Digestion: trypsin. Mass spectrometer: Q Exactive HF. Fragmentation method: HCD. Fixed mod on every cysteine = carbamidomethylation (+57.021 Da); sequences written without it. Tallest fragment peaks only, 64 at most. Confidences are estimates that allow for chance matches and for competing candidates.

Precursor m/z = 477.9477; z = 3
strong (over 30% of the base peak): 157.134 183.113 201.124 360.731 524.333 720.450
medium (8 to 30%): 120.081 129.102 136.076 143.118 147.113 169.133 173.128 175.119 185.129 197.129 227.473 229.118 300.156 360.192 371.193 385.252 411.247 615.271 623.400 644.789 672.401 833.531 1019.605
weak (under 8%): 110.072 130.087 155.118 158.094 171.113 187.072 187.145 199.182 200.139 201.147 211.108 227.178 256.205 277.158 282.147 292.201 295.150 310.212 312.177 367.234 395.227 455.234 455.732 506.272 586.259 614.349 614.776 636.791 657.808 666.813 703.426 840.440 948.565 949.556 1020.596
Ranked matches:
1. EVAIADIPVLVHR	99%
Chemical formula: C65H110N18O18
Error: -2.3 ppm
Explained intensity: 65%
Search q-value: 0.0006
Measured neutral mass: 1430.821 Da
Assigned peaks: 720.450: y6, 201.124: a2, 157.134: int. AI-28, 360.731: y6(2+), 524.333: y4, 175.119: y1, 300.156: b3, 185.129: int. AI, 169.133: int. PV-28, 229.118: b2, 623.400: y5, 371.193: int. AIAD, 197.129: int. PV, 411.247: y3, 833.531: y7, 143.118: int. VA-28, 1019.605: y9, 948.565: y8, 312.177: y2, 158.094: y1-17, 703.426: y6-17, 282.147: b3-18, 171.113: int. VA, 211.108: b2-18, 187.072: int. AD, 310.212: int. IPV, 395.227: b4-18, 110.072: imm. H, 295.150: y2-17